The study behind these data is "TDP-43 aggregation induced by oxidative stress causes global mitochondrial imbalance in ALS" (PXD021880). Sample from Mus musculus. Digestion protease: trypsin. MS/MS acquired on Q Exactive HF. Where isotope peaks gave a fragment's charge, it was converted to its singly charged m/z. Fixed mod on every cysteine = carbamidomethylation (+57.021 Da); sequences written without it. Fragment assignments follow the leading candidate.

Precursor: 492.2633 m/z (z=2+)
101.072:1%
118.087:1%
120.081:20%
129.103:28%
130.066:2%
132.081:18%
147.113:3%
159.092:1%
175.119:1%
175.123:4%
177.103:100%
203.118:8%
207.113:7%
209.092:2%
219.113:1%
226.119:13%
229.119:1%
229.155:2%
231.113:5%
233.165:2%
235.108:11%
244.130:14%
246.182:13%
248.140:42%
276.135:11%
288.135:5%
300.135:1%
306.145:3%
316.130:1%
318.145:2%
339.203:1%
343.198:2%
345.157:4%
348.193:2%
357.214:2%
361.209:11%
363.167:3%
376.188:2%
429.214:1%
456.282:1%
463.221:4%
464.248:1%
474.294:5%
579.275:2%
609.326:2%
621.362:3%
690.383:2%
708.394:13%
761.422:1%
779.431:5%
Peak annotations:
147.113 y1 +K
246.182 y2 +V
361.209 y3 +D
474.294 y4 +I
621.362 y5 +F
235.108 b2 +FS
363.167 b3 +Q
129.103 y1-H2O
229.155 y2-NH3
343.198 y3-H2O
456.282 y4-H2O
345.157 b3-H2O
207.113 a2
376.188 int. FID
101.072 immonium Q
120.081 immonium F
Best hit: FSQFIDVK
Conf.: 99%
Molecular formula: C47H70N10O13 | Theoretical neutral mass: 982.5124 Da | Explained intensity: 30% | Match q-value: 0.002 | Source protein: Ceramide synthase 5 (Cers5, Q9D6K9) | Species: Mus musculus | Precursor neutral mass: 982.512 Da | Residues the ladder does not order: F1-S2